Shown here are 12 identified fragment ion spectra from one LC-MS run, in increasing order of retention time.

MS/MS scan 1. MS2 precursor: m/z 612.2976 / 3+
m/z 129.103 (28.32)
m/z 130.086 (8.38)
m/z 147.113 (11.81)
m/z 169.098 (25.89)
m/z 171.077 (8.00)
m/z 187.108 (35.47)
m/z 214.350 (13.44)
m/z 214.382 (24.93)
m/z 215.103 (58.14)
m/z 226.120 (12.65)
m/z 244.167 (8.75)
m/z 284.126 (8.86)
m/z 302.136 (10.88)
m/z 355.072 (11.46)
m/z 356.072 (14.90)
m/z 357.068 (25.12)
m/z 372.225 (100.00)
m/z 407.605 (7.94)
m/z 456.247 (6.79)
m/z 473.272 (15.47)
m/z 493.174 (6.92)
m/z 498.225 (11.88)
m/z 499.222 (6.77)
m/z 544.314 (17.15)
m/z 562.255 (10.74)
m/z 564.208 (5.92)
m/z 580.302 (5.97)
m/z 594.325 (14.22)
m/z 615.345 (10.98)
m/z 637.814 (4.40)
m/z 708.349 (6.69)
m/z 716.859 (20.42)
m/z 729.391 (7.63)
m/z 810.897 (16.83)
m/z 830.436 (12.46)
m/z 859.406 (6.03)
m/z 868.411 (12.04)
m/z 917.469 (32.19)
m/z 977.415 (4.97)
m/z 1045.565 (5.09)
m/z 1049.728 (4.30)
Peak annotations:
* 147.113 = y1 +K
* 372.225 = y4 +PGA
* 473.272 = y5 +T
* 544.314 = y6 +A
* 615.345 = y7 +A
* 729.391 = y8 +N
* 830.436 = y9 +T
* 917.469 = y10 +S
* 1045.565 = y11 +K
* 580.302 = y12++ +N
* 716.859 = y15++ +SAD
* 810.897 = y17++ +ST
* 868.411 = y18++ +D
* 215.103 = b2 +VD
* 302.136 = b3 +S
* 129.103 = y1-H2O
* 130.086 = y1-NH3
* 456.247 = y5-NH3
* 708.349 = y15-NH3++
* 859.406 = y18-H2O++
* 284.126 = b3-H2O
* 187.108 = a2
* 226.120 = int PGA
Ranked matches:
1) VDSTSADNKSTNAATPGAK | 0.99
Share of listed intensity explained: 68%
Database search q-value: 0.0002

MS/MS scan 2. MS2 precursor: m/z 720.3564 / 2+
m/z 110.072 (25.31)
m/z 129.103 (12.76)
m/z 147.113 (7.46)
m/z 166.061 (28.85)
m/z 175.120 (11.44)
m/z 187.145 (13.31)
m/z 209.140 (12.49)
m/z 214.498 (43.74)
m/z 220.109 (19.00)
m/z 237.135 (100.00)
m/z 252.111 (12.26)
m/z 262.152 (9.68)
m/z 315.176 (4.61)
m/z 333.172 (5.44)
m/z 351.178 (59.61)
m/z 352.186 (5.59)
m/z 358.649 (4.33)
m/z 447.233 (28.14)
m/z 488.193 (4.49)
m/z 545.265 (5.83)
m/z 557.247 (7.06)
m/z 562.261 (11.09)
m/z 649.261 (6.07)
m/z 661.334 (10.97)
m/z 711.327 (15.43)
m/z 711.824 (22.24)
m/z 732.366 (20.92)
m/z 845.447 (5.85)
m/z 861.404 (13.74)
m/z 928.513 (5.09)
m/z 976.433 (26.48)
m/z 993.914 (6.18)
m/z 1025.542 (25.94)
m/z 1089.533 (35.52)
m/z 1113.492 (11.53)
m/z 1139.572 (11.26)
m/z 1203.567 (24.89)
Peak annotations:
* 147.113 = y1 +K
* 732.366 = y6
* 845.447 = y7 +I
* 1089.533 = y9 +PM(+15.99)
* 1203.567 = y10 +N
* 237.135 = b2 +VH
* 351.178 = b3 +N
* 129.103 = y1-H2O
* 1025.542 = y9-CH4SO
* 209.140 = a2
* 252.111 = int HN
* 110.072 = imm H
Ranked matches:
1) VHNPM(+15.99)INTNQQK | 0.90
Share of listed intensity explained: 51%
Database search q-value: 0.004

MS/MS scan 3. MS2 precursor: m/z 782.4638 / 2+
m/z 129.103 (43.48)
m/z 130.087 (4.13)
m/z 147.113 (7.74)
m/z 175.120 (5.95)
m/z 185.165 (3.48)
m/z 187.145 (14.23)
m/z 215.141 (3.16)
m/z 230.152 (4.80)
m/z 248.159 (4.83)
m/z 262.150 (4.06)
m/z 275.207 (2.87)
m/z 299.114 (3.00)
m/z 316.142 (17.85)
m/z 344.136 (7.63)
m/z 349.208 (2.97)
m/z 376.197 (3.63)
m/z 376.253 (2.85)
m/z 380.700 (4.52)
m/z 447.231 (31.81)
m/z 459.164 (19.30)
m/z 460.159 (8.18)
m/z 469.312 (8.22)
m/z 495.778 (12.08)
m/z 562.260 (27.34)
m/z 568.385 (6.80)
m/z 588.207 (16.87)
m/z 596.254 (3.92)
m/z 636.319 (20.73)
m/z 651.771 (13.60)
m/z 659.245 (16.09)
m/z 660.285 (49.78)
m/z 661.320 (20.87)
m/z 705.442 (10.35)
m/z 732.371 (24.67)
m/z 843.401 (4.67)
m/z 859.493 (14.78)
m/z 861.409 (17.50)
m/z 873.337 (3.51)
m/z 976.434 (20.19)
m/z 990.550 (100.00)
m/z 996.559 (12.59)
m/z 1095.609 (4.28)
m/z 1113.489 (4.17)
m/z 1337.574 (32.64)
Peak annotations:
* 147.113 = y1 +K
* 275.207 = y2 +K
* 376.253 = y3 +T
* 859.493 = y8
* 996.559 = y9 +H
* 1095.609 = y10 +V
* 469.312 = b4
* 568.385 = b5 +V
* 705.442 = b6 +H
* 129.103 = y1-H2O
* 130.087 = y1-NH3
* 185.165 = a2
Ranked matches:
1) VLKQVHPETGVTKK | 0.90
Share of listed intensity explained: 19%
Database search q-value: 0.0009

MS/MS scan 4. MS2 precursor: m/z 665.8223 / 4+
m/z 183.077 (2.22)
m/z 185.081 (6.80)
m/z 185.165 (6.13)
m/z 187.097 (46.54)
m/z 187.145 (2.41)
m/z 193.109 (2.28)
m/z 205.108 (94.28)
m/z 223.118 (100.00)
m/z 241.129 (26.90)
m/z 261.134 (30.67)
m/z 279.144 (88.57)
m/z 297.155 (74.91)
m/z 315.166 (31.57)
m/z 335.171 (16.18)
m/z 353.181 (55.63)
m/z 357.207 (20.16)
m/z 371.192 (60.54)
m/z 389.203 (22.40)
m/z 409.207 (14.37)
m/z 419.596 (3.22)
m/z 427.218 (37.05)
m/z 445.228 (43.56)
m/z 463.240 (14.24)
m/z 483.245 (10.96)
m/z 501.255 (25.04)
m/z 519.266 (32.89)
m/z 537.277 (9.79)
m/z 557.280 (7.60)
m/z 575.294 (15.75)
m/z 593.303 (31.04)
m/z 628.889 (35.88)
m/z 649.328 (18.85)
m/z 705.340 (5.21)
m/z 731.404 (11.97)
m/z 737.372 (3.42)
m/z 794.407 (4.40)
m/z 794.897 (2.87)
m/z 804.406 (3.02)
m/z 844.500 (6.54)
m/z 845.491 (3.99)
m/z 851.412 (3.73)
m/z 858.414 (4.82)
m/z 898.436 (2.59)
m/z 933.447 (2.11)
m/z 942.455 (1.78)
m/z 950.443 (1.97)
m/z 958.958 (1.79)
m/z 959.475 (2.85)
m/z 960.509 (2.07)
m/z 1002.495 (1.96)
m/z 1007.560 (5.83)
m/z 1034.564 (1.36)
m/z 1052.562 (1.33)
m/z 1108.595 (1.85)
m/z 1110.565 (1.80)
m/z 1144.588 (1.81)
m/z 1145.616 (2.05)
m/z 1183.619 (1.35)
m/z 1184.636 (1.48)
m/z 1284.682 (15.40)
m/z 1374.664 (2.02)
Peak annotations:
* 731.404 = y6
* 844.500 = y7 +I
* 1007.560 = y8 +Y
* 1144.588 = y9 +H
* 1374.664 = y11 +DD
* 737.372 = y12++ +V
* 794.407 = y13++ +N
* 851.412 = y14++ +N
* 958.958 = y16++ +NT
* 858.414 = b8
* 357.207 = y6-H2O++
* 950.443 = y16-NH3++
Ranked matches:
1) KNVNNSSNTNNVDDHYITVQDIR | 0.90
Share of listed intensity explained: 6%
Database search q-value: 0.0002

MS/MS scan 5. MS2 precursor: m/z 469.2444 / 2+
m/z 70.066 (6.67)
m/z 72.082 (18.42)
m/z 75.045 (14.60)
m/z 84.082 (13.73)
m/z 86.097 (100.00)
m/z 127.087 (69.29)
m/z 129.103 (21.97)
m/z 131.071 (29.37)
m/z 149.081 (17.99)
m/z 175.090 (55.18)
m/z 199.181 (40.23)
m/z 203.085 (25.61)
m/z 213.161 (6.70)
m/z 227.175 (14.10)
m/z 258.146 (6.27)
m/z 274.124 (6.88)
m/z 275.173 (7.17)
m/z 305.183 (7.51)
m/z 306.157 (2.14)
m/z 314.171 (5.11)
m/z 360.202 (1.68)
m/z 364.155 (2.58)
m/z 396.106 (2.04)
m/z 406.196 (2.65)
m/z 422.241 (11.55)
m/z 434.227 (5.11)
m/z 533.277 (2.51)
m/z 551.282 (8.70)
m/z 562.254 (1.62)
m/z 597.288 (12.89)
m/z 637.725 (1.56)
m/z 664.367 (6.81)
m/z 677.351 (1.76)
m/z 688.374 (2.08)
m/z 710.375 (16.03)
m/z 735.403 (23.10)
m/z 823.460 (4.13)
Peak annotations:
* 275.173 = y2 +QK
* 422.241 = y3 +F
* 551.282 = y4 +E
* 664.367 = y5 +L
* 735.403 = y6 +A
* 203.085 = b2 +AM
* 274.124 = b3 +A
* 129.103 = y1-H2O
* 258.146 = y2-NH3
* 533.277 = y4-H2O
* 175.090 = a2
* 314.171 = int ALE
* 84.082 = imm K-NH3
* 86.097 = imm L/I
Ranked matches:
1) AMALEFQK | 0.99
Share of listed intensity explained: 51%
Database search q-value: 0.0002

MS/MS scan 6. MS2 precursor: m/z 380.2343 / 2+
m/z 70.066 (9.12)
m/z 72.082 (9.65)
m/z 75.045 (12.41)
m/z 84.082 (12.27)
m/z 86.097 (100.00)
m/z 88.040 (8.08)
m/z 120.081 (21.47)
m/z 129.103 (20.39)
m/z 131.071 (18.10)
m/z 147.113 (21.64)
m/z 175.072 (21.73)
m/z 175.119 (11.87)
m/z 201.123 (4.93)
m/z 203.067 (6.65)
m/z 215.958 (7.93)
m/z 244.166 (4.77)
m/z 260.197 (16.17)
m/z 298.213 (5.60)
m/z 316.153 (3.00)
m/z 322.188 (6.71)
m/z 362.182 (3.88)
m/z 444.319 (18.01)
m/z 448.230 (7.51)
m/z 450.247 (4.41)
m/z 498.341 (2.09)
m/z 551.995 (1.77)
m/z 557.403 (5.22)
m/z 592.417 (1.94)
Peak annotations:
* 147.113 = y1 +K
* 260.197 = y2 +I
* 444.319 = y4 +AI
* 557.403 = y5 +I
* 203.067 = b2 +DS
* 316.153 = b3 +I
* 129.103 = y1-H2O
* 88.040 = a1
* 175.072 = a2
* 201.123 = int SI
* 298.213 = int IAI
* 84.082 = imm K-NH3
* 86.097 = imm L/I
Ranked matches:
1) DSIAIIK | 0.90
Share of listed intensity explained: 66%
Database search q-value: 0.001

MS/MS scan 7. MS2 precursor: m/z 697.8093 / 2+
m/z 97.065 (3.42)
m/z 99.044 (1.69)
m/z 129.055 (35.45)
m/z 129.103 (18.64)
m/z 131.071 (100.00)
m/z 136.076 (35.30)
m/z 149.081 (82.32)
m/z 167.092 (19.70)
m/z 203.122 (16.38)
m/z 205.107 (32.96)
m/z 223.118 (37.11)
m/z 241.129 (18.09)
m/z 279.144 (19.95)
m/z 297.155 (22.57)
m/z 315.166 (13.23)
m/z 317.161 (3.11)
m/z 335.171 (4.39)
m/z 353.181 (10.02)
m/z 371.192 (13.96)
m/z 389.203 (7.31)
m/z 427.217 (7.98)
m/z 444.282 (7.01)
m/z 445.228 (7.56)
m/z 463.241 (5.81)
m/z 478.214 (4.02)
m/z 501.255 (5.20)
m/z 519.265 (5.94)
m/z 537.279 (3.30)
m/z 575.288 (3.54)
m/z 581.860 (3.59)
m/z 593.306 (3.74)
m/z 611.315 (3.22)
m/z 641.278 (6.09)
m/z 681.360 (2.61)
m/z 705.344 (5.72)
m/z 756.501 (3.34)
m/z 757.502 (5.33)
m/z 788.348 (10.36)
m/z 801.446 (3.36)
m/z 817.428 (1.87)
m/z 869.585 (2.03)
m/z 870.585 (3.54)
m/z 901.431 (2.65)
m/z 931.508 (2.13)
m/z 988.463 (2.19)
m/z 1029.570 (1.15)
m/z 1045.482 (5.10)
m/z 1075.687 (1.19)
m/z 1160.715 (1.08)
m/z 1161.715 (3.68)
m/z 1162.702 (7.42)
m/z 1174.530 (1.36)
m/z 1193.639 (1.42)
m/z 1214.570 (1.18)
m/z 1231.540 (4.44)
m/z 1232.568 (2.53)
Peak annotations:
* 478.214 = y4
* 641.278 = y5 +Y
* 788.348 = y6 +F
* 901.431 = y7 +I
* 988.463 = y8 +S
* 1045.482 = y9 +G
* 1174.530 = y10 +E
* 1231.540 = y11 +G
* 129.103 = y1-H2O
* 136.076 = imm Y
Ranked matches:
1) YGEGSIFYDESK | 0.90
Share of listed intensity explained: 14%
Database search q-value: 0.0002

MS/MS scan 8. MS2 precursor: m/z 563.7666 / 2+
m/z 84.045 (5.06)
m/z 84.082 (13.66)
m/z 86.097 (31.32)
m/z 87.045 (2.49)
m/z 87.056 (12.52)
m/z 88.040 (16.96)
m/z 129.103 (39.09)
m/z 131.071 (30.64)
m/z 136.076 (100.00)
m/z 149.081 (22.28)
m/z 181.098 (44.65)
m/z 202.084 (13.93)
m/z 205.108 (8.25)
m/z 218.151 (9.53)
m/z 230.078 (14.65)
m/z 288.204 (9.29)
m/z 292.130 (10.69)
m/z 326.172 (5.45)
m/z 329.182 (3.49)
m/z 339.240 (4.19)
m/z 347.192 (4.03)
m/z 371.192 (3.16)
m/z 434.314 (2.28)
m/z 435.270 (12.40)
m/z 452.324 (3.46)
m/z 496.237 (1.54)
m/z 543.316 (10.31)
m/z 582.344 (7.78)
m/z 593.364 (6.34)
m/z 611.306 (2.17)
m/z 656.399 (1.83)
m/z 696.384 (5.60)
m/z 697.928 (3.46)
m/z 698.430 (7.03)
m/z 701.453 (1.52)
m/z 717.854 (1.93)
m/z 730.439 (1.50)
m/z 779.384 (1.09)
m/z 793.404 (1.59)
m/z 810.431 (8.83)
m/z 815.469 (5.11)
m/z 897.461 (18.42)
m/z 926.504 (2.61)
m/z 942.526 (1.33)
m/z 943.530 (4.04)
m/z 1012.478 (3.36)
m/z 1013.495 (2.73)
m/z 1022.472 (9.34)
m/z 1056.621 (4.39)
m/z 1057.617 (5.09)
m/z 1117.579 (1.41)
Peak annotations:
* 288.204 = y2 +LR
* 435.270 = y3 +F
* 582.344 = y4 +F
* 696.384 = y5 +N
* 810.431 = y6 +N
* 897.461 = y7 +S
* 1012.478 = y8 +D
* 230.078 = b2 +ND
* 793.404 = y6-NH3
* 87.056 = a1
* 202.084 = a2
* 86.097 = imm L/I
* 88.040 = imm D
Ranked matches:
1) NDSNNFFLR | 0.99
Share of listed intensity explained: 29%
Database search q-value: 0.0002

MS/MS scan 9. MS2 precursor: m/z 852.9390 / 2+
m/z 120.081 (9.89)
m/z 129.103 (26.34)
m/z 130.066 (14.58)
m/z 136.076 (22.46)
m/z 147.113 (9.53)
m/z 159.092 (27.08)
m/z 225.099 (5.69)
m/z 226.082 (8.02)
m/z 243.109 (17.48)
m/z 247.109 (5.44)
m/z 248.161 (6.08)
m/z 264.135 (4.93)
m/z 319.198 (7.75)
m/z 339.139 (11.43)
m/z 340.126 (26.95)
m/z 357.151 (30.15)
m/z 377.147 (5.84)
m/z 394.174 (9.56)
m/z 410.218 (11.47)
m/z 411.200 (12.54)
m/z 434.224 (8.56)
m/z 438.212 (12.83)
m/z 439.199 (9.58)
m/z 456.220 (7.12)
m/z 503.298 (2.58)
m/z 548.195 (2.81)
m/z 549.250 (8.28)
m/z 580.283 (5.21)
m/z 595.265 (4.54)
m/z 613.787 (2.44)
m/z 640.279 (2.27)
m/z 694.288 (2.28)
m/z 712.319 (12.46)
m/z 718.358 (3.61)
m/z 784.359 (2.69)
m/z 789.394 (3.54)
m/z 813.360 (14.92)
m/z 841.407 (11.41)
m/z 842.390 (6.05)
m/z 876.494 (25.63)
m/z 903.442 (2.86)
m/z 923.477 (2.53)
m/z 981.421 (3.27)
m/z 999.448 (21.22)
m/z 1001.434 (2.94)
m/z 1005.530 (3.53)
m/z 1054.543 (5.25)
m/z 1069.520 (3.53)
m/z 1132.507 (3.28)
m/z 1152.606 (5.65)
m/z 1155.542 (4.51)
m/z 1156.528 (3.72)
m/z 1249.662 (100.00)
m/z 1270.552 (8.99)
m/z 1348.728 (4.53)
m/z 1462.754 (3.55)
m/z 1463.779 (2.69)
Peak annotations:
* 503.298 = y4
* 876.494 = y7 +PYI
* 1005.530 = y8 +E
* 1152.606 = y9 +F
* 1249.662 = y10 +P
* 1348.728 = y11 +V
* 1462.754 = y12 +N
* 243.109 = b2 +QN
* 357.151 = b3 +N
* 456.220 = b4 +V
* 225.099 = b2-H2O
* 226.082 = b2-NH3
* 339.139 = b3-H2O
* 340.126 = b3-NH3
* 438.212 = b4-H2O
* 439.199 = b4-NH3
* 120.081 = imm F
* 136.076 = imm Y
Ranked matches:
1) QNNVPFEPYIISQR | 0.99
Share of listed intensity explained: 51%
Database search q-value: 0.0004

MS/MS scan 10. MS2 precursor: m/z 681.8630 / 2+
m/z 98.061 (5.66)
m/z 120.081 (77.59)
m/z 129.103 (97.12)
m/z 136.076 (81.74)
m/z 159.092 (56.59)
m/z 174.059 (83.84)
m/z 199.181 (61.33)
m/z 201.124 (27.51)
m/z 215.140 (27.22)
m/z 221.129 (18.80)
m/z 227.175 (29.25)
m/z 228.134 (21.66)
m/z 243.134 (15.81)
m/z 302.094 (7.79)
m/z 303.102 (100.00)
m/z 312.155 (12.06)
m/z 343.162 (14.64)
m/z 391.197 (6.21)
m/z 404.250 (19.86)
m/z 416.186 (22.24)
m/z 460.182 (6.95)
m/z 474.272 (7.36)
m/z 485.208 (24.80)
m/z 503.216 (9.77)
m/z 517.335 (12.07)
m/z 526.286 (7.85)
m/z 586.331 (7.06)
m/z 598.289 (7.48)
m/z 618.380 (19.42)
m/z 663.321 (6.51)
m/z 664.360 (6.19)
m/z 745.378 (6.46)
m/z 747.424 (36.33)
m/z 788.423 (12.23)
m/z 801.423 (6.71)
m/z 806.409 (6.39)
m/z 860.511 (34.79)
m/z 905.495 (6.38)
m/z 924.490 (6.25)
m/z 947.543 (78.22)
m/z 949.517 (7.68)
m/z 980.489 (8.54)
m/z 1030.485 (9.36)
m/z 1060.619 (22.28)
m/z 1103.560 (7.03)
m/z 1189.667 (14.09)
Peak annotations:
* 404.250 = y3 +KEK
* 517.335 = y4 +L
* 618.380 = y5 +T
* 747.424 = y6 +E
* 860.511 = y7 +I
* 947.543 = y8 +S
* 474.272 = y8++
* 1060.619 = y9 +L
* 1189.667 = y10 +E
* 174.059 = b1 +(+42.01)-M
* 303.102 = b2 +E
* 416.186 = b3 +L
* 503.216 = b4 +S
* 129.103 = y1-H2O
* 586.331 = y10-H2O++
* 485.208 = b4-H2O
* 598.289 = b5-H2O
* 201.124 = int LS
* 215.140 = int TL
* 243.134 = int EL
Ranked matches:
1) (+42.01)-MELSIETLKEK | 0.99
Share of listed intensity explained: 57%
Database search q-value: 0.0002

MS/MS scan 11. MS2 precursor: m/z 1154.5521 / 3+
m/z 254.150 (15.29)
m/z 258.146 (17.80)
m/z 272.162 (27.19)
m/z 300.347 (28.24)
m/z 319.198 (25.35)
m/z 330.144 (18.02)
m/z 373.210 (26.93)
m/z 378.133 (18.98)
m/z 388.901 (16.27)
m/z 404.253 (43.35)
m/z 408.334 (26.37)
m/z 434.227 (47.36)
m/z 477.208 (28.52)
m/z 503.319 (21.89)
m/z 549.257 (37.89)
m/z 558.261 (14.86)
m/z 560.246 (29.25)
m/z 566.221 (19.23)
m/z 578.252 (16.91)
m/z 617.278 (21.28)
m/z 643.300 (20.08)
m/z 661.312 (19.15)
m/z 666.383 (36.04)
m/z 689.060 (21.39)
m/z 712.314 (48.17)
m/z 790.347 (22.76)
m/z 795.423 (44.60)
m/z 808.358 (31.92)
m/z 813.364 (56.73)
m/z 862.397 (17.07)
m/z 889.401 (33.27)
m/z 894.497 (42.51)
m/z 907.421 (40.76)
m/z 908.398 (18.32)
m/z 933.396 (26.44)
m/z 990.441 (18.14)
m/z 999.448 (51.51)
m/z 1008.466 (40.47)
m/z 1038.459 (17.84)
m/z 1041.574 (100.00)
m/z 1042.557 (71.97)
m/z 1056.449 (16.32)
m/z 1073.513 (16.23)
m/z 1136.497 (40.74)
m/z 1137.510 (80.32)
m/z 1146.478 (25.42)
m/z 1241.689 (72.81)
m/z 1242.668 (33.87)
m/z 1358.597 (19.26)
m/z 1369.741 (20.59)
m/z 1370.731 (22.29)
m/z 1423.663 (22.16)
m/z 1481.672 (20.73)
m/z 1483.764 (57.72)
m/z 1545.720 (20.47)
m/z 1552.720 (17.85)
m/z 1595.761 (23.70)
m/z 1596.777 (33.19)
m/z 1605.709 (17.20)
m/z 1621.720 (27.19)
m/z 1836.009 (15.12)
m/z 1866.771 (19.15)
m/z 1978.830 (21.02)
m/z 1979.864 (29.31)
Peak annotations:
* 404.253 = y3 +KEK
* 503.319 = y4 +V
* 666.383 = y5 +Y
* 795.423 = y6 +E
* 894.497 = y7 +V
* 1041.574 = y8 +F
* 1241.689 = y10 +SI
* 1369.741 = y11 +Q
* 1483.764 = y12 +N
* 1595.761 = y26++
* 272.162 = b3 +TGI
* 373.210 = b4 +T
* 617.278 = b6 +ED
* 1621.720 = b14
* 933.396 = b16++ +ED
* 258.146 = y2-H2O
* 254.150 = b3-H2O
* 1038.459 = b18-NH3++
* 330.144 = int NQS
Ranked matches:
1) TGITEDNYNDRLNDEDINQSIFVEYVKEK | 0.99
Share of listed intensity explained: 34%
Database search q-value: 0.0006

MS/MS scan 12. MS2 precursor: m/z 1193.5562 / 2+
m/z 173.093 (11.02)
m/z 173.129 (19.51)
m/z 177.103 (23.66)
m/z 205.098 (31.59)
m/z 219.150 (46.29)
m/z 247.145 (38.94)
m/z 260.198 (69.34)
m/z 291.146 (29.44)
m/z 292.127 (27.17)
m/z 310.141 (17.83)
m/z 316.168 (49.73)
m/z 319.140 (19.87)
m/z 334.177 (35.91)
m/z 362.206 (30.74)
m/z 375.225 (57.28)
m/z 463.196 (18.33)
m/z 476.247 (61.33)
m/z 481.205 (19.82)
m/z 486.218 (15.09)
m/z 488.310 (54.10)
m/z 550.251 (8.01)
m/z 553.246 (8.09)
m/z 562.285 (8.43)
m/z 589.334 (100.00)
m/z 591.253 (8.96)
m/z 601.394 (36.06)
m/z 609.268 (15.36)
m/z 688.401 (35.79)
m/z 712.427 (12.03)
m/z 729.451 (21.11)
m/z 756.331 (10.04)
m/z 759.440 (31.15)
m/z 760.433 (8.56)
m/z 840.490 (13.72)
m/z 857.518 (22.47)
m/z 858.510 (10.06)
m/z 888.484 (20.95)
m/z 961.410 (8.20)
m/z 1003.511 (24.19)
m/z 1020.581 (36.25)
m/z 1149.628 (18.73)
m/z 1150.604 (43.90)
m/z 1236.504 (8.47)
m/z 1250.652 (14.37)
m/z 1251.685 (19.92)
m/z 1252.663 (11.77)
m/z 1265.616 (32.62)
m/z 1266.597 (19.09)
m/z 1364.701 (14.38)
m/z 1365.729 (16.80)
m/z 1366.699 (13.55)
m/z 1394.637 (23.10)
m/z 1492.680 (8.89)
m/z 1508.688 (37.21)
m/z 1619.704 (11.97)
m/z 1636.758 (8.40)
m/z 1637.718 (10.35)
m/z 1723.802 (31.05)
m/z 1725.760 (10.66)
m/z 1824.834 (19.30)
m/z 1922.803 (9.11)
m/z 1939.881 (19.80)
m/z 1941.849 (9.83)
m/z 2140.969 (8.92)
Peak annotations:
* 362.206 = y3 +TNK
* 476.247 = y4 +N
* 589.334 = y5 +L
* 688.401 = y6 +V
* 759.440 = y7 +A
* 888.484 = y8 +E
* 1003.511 = y9 +D
* 1265.616 = y11 +DF
* 1394.637 = y12 +E
* 1508.688 = y13 +N
* 1636.758 = y14 +Q
* 1723.802 = y15 +S
* 1824.834 = y16 +T
* 1939.881 = y17 +D
* 247.145 = b2 +FV
* 334.177 = b3 +S
* 562.285 = b5 +ID
* 1619.704 = y14-NH3
* 1922.803 = y17-NH3
* 316.168 = b3-H2O
* 219.150 = a2
Ranked matches:
1) FVSIDTSQNEDFDEAVLNTNK | 0.99
Share of listed intensity explained: 44%
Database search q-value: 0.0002

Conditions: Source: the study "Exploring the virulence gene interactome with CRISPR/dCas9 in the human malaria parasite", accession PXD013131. The sample under study is from Plasmodium falciparum 3D7. Protein digestion was performed with trypsin. The instrument in this experiment was Q Exactive HF-X; ions were fragmented by HCD.